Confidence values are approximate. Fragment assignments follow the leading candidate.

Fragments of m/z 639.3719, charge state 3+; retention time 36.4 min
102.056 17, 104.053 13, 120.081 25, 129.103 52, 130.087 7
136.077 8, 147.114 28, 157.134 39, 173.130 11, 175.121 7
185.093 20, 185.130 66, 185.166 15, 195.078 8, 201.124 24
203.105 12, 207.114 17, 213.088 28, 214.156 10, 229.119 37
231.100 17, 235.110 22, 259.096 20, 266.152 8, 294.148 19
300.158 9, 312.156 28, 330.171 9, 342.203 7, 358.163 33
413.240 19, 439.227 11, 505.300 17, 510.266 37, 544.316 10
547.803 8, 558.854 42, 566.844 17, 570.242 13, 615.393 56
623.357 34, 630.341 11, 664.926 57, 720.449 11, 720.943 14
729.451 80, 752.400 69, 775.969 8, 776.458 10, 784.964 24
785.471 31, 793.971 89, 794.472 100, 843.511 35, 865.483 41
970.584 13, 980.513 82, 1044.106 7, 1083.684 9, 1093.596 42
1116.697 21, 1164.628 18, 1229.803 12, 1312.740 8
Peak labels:
y1 147.114
y10 1116.697
y10^2+ 558.854
y11 1229.803
y11^2+ 615.393
y12^2+ 664.926
y13^2+ 729.451
y14^2+ 793.971
y15^2+ 843.511
b2 231.100
b3 330.171
y1-H2O 129.103
y1-NH3 130.087
y13-H2O^2+ 720.449
y13-NH3^2+ 720.943
y14-H2O^2+ 784.964
y14-NH3^2+ 785.471
b2-H2O 213.088
b3-H2O 312.156
b5-H2O 570.242
a1 102.056
a2 203.105
int. EVI 342.203
int. VEE 358.163
Imm-F 120.081
y14^2+ isotope 794.472
Suggested sequence: ETVEEVISVFRPLAAKK (strong)
Molecular formula: C87H146N22O26 | Mass error: +8.3 ppm | Intensity explained: 51% | Backbone bonds with an ion: 7 of 16 | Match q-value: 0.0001 | Protein match: Sensory/regulatory protein RpfC (C3Y92_11755, A0A4P6HRE3) | Location: 196-212 | Observed mass: 1915.094 Da | Order taken from the database: E1-T2, S8-K16
Probable co-eluting peptide: LALDLEIATYR/2 at m/z 639.37, with y1 175.121, b2 185.130, b4 413.240, y5 623.357, y6 752.400, y7 865.483, y8 980.513, y9 1093.596, y10 1164.628

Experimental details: Mid-exponential cells pelleted, sonicated, reduced (DTT), urea-denatured, acrylamide-alkylated, protein aggregation capture on magnetic beads, on-bead trypsin digestion, C8 cleanup; label-free nLC-MS/MS on Orbitrap Exploris 480. Conditions of this sample: material: cells; genotype: wild type; treatment: electron donor: methanol; dose: 20 mM; medium: sulfate basal medium with cobalt and vitamin B12; time: mid-exponential phase. For digestion, trypsin was used. Instrument: Orbitrap Exploris 480, HCD.